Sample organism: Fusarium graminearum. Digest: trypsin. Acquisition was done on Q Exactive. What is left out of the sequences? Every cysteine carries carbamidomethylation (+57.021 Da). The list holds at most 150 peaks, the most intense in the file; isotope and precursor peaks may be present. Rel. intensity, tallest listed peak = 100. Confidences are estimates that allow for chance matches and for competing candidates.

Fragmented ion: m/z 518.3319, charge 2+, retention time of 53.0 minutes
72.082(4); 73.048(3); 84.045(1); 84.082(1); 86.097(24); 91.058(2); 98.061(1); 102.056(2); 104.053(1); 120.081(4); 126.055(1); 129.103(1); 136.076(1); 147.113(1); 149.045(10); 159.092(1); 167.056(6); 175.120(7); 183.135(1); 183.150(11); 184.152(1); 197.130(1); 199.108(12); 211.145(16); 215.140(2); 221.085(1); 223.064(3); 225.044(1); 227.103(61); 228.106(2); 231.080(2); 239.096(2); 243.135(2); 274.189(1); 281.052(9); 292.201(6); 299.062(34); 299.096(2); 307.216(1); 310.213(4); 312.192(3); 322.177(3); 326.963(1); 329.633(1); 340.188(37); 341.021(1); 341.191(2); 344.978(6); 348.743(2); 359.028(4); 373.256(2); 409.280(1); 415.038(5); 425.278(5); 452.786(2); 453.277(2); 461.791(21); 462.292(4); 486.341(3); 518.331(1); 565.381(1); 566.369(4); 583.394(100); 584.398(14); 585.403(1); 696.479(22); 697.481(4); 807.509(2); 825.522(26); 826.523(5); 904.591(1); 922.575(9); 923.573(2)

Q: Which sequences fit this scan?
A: LPEIPLVVR (confidence 0.99)

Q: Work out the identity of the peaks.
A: y(1) at 175.12 | y(2) at 274.19 | y(3) at 373.26 | y(4) at 486.34 | y(5) at 583.39 | y(5)++ at 292.20 | y(6) at 696.48 | y(6)++ at 348.74 | y(7) at 825.52 | y(8) at 922.58 | y(8)++ at 461.79 | b(2) at 211.15 | b(3) at 340.19 | b(4) at 453.28 | y(5)-NH3 at 566.37 | y(7)-H2O at 807.51 | y(8)-H2O++ at 452.79 | b(3)-H2O at 322.18 | a(2) at 183.15 | a(3) at 312.19 | a(4) at 425.28 | prec++ at 518.33 | int(PE-CO) at 199.11 | int(EI-CO) at 215.14 | int(PE) at 227.10 | int(EI) at 243.14 | int(PLV) at 310.21 | int(PLVV) at 409.28 | immonium V at 72.08 | immonium E-H2O at 84.05 | immonium L/I at 86.10 | immonium E at 102.06 | a(2) isotope at 184.15 | int(PE) isotope at 228.11 | b(3) isotope at 341.19 | y(8)++ isotope at 462.29 | y(5) isotope at 584.40 | y(5) 2nd isotope at 585.40 | y(6) isotope at 697.48 | y(7) isotope at 826.52 | y(8) isotope at 923.57

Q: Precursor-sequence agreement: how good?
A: The theoretical value, m/z 518.3317, yields a relative error of +0.4 ppm.

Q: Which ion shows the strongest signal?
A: You are looking at y(5) at m/z 583.394, which corresponds to the last 5 residues (PLVVR), charge 1+.

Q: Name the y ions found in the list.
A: y1, y2, y3, y4, y5, y6, y7 and y8.

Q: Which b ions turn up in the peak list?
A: b2, b3 and b4.